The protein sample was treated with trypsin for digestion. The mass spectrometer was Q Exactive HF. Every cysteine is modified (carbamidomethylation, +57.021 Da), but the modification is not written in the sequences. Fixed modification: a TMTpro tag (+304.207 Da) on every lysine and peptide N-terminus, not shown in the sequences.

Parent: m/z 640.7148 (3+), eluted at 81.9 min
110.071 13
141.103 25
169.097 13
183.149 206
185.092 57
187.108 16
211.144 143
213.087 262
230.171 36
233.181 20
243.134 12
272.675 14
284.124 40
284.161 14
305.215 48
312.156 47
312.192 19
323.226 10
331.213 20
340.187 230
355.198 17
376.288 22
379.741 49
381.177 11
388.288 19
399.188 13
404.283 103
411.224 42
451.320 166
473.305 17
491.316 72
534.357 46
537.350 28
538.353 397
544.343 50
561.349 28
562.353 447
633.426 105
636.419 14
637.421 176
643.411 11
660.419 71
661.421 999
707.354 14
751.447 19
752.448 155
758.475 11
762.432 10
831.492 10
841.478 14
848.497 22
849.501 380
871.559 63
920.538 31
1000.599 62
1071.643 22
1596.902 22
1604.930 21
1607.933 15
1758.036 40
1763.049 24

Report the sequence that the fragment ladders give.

The precursor at m/z 640.7148 with charge 3+ has a neutral mass of 1919.123 Da.

Here is the y series, read from the C-terminus and starting from water plus a proton (19.018):
y1 451.320: +432.302 = K(+304.21)
y2 538.353: +87.033 = S
y3 637.421: +99.068 = V
y4 752.448: +115.027 = D
y5 849.501: +97.053 = P
y6 920.538: +71.037 = A
Going from the last y ion to the whole peptide (MH+): 999.59 = an unread stretch

b series, N-terminal residue first, counted from a proton (1.007):
b1 404.283: +403.276 = V with the terminal +304.21
b2 491.316: +87.033 = S
b3 562.353: +71.037 = A
b4 661.421: +99.068 = V
b5 758.475: +97.054 = P
b6 871.559: +113.084 = L/I
b7 1000.599: +129.040 = E
b8 1071.643: +71.044 = A

It matches VSAVPIEAPDVSK, which is 1919.122 Da by calculation. The mass differences alone cannot distinguish L from I.

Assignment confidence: very strong, 99%
Fragment matches: int. AP-CO 141.10; int. AP 169.10; int. PI-CO 183.15; int. PD-CO 185.09; int. VS 187.11; int. PI 211.14; int. PD 213.09; int. IE 243.13; int. APD 284.12; tag ion 305.22; int. PDV 312.16; int. PIE 340.19; int. SAVP 355.20; a1 376.29; int. PDVS 399.19; b1 404.28; int. PIEA 411.22; y1 451.32; b2-H2O 473.31; b2 491.32; a3 534.36; y2 538.35; b3-H2O 544.34; b3 562.35; a4 633.43; y3 637.42; b4-H2O 643.41; b4 661.42; y4 752.45; b5 758.48; y5-H2O 831.49; y5 849.50; b6 871.56; y6 920.54; b7 1000.60; b8 1071.64